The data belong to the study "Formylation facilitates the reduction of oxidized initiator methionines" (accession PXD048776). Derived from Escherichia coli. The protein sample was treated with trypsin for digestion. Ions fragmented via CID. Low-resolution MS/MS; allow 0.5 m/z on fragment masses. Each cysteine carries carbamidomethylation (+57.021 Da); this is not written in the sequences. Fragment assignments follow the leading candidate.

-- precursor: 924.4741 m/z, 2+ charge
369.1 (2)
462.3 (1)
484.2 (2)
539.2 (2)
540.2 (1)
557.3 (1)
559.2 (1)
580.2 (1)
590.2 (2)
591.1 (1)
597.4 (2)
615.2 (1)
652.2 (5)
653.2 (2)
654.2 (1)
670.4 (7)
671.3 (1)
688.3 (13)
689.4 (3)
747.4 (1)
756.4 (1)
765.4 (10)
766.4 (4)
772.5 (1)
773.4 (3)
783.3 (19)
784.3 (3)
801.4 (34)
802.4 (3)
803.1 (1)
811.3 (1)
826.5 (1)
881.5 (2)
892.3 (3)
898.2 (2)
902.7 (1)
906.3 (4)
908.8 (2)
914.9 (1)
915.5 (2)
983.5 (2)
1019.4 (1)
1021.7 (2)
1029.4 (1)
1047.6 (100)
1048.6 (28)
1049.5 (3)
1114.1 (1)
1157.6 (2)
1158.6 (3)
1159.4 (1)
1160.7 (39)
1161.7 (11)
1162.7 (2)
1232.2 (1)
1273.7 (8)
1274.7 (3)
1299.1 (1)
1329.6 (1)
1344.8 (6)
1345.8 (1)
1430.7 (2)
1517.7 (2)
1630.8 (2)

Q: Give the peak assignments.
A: 689.4 (y7), 1047.6 (y10), 1160.7 (y11), 1273.7 (y12), 1344.8 (y13), 688.3 (b7), 801.4 (b8), 670.4 (b7-H2O), 783.3 (b8-H2O), 773.4 (a8), 671.3 (b7-H2O 13C), 784.3 (b8-H2O 13C), 802.4 (b8 13C), 1048.6 (y10 13C), 1161.7 (y11 13C), 1274.7 (y12 13C), 1345.8 (y13 13C)

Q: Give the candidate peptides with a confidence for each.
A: GESTEALLPNM[Oxidation]VATSLAK (confidence 99%)

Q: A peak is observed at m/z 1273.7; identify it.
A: Peak m/z 1273.7 -> y12: the last 12 residues (LLPNMVATSLAK), charge 1+.

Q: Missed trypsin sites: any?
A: It has none.